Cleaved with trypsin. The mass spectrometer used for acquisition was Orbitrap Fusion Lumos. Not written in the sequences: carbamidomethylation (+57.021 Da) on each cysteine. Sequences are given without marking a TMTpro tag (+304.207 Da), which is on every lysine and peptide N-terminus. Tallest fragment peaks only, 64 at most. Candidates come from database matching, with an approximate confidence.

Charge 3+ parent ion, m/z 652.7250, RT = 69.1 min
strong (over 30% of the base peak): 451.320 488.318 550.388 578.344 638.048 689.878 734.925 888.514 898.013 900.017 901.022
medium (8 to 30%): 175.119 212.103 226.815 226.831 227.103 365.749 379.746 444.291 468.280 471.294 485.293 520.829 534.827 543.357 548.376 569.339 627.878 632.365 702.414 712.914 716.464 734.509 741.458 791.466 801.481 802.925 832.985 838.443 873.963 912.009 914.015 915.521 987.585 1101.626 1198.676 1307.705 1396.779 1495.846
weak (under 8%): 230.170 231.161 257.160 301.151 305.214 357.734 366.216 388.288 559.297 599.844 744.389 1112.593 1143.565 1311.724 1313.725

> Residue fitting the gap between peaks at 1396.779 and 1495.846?
The observed gap, 99.067, agrees with the residue mass of valine (V), 99.068.

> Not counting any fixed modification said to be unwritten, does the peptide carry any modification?
No.

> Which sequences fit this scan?
RVPTPNVSVVDLTVR
Estimated confidence: high, 99%

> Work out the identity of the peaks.
b11^2 at 734.925; y4 at 488.318; y8 at 888.514; b8^2 at 578.344; y13 at 1396.779; y1 at 175.119; b6^2 at 485.293; b2-17 at 543.357; b9^2 at 627.878; y11 at 1198.676; y6 at 702.414; b4-17 at 741.458; y7 at 801.481; b13-18^2 at 832.985; b12^2 at 791.466; b7^2 at 534.827; y9 at 987.585; y10 at 1101.626; int PN at 212.103; y4-17 at 471.294; b4^2 at 379.746; y14 at 1495.846; b8-18^2 at 569.339; tag ion at 305.214; int NVS at 301.151; y2-17 at 257.160; y11^2 at 599.844; b1^2 at 231.161

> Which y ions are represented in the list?
y1, y4, y6, y7, y8, y9, y10, y11, y13 and y14.

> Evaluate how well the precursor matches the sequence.
Calculated m/z: 652.7236; error: +2.2 ppm.

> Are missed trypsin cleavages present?
After R1; 1 in total.

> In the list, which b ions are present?
b1, b4, b6, b7, b8, b9, b11 and b12.